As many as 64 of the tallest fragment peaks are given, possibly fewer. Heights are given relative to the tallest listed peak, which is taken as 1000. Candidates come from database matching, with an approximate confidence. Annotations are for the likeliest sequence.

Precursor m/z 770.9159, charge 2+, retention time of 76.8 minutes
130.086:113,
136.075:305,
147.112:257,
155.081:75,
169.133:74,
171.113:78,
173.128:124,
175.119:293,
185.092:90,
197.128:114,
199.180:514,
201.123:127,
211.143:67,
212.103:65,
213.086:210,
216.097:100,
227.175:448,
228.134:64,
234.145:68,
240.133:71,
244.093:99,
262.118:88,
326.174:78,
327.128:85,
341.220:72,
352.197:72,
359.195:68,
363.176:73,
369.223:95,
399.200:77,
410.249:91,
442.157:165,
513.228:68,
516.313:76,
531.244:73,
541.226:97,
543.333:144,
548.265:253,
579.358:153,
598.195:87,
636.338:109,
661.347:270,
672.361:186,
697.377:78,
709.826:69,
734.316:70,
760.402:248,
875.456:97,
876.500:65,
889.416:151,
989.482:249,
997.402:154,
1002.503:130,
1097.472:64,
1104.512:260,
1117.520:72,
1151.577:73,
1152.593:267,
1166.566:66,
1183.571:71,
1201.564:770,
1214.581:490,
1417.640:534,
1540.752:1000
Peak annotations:
* 147.11 = y1
* 548.27 = y5
* 661.35 = y6
* 875.46 = y8
* 989.48 = y9
* 1104.51 = y10
* 1201.56 = y11
* 227.18 = b2
* 130.09 = y1-NH3
* 531.24 = y5-NH3
* 1183.57 = y11-H2O
* 199.18 = a2
* 327.13 = int(PDN)
* 442.16 = int(PDND)
* 541.23 = int(PDNDV)
Top hit: LILPDNDVINEGTK (0.99)
PTMs: none | Molecular formula: C67H113N17O24 | Intensity explained: 34% | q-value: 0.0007

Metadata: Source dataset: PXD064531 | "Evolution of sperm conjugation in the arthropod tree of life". Digestion: trypsin. Data were collected on Orbitrap Fusion Lumos.